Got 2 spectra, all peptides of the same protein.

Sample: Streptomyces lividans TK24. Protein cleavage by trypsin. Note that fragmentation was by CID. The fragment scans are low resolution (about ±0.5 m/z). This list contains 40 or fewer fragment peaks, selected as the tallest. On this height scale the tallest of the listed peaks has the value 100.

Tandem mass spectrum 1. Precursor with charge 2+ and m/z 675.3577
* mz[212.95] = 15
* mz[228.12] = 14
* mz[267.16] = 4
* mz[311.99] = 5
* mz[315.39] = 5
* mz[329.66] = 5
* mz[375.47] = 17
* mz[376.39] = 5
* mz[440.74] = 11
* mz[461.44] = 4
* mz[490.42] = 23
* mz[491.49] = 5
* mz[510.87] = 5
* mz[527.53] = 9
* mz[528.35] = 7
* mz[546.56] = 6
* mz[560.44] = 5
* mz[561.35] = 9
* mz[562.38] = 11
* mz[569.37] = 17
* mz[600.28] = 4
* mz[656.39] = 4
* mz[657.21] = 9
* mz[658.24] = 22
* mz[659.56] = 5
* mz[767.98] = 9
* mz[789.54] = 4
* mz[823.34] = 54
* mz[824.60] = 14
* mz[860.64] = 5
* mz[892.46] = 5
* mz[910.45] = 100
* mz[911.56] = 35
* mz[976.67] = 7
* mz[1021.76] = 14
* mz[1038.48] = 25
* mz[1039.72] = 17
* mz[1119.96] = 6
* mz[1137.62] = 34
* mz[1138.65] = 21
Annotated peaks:
mz,ion
375.47,y3 +SIR
490.42,y4 +D
561.35,y5 +A
823.34,y7 +FD
910.45,y8 +S
1038.48,y9 +Q
1137.62,y10 +V
569.37,y10++
212.95,b2 +LV
527.53,b5 +VQS
789.54,b7 +FD
860.64,b8 +A
658.24,y6-H2O
892.46,y8-H2O
510.87,y9-H2O++
560.44,y10-H2O++
656.39,b6-H2O
376.39,y3 iso1
491.49,y4 iso1
911.56,y8 iso1
1138.65,y10 iso1
Top hit: LVVQSFDADSIR, 99%

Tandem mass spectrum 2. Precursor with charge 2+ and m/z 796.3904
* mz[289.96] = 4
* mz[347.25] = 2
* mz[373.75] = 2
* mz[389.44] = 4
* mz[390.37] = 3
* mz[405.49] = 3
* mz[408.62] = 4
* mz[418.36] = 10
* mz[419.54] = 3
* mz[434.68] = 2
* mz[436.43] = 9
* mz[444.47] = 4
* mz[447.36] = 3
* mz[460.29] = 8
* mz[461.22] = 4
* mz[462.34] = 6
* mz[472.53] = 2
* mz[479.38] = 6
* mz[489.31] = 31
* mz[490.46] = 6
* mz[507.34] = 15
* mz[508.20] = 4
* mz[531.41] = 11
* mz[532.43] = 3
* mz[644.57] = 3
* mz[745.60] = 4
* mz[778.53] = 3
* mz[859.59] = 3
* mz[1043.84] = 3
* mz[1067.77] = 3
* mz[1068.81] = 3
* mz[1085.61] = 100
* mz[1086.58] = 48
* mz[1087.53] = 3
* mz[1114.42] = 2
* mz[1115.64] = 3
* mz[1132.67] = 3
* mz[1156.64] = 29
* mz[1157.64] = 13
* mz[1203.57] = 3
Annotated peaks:
mz,ion
389.44,y3 +VDR
460.29,y4 +A
531.41,y5 +A
644.57,y6 +L
745.60,y7 +T
859.59,y8 +N
1085.61,y10 +PE
1156.64,y11 +A
436.43,b5
507.34,b6 +A
1132.67,b12
1203.57,b13 +A
1067.77,y10-H2O
418.36,b5-H2O
489.31,b6-H2O
1115.64,b12-NH3
479.38,a6
419.54,b5-H2O iso1
490.46,b6-H2O iso1
508.20,b6 iso1
532.43,y5 iso1
1086.58,y10 iso1
1157.64,y11 iso1
Top hit: GASGYAPENTLAAVDR, 99%

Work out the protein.
Secreted hydrolase (SLIV_27875, A0ABM5R854).

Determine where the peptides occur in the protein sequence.
GASGYAPENTLAAVDR (42-57), LVVQSFDADSIR (183-194).

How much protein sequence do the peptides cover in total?
Residues covered: 28; residues in the protein: 289; coverage: 10%.